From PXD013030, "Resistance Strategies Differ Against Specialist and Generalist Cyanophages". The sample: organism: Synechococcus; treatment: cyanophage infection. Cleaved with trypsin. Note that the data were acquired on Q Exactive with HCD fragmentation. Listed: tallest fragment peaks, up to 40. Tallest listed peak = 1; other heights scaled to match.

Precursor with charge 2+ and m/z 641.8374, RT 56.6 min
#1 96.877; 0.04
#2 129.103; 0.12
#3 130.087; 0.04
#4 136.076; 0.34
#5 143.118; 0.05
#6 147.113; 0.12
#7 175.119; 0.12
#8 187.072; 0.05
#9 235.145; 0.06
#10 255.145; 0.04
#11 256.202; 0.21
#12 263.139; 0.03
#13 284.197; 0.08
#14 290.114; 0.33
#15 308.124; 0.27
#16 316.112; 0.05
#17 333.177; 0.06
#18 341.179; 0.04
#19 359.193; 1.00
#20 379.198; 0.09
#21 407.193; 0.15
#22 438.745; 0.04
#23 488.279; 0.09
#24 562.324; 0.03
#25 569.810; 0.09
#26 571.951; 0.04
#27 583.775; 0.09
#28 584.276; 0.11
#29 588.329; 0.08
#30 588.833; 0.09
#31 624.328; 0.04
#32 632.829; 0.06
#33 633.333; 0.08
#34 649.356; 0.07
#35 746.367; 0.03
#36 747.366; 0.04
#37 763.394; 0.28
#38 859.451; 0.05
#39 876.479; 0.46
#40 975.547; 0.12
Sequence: GSYVLNSTKGEK
Reliability: 0.99
Next best: none found
Modifications: none; Chemical formula: C55H91N15O20; Calculated mass: 1281.6565 Da; Precursor mass error: +2.9 ppm; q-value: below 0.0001; Precursor neutral mass: 1281.660 Da; Order not shown by the fragments: G1-S2, T8-K9, G10-E11
Peak annotations: y(1)-H2O 129.103 | y(1)-NH3 130.087 | imm. Y 136.076 | y(1) 147.113 | internal GE 187.072 | internal YV-CO 235.145 | internal YV 263.139 | b(3)-H2O 290.114 | b(3) 308.124 | y(3) 333.177 | a(4) 379.198 | b(4) 407.193 | y(8)^2+ 438.745 | y(9)^2+ 488.279 | y(5) 562.324 | y(10)^2+ 569.810 | precursor-H2O^2+ 632.829 | precursor-H2O^2+ 13C 633.333 | y(6) 649.356 | y(7)-NH3 746.367 | y(7) 763.394 | y(8)-NH3 859.451 | y(8) 876.479 | y(9) 975.547